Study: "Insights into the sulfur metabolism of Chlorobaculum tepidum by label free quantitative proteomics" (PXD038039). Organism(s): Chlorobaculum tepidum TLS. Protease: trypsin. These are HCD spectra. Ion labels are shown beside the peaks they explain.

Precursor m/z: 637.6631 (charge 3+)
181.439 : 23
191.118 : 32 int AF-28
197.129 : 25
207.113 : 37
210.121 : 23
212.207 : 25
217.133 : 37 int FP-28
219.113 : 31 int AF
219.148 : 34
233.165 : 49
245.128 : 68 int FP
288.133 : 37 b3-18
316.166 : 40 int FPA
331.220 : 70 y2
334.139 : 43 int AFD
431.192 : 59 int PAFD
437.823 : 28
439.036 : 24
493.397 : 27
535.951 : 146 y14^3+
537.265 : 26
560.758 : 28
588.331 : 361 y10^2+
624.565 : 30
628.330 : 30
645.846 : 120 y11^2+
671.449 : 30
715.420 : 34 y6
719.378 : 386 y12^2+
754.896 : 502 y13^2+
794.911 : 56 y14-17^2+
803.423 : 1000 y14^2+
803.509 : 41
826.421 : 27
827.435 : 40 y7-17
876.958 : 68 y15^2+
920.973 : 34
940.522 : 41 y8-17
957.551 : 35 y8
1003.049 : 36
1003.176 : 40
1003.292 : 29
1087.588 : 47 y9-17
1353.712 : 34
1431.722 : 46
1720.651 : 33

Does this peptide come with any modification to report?
None.

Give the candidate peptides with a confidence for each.
ASFPAFDAFLEALAERR
Posterior probability: 0.99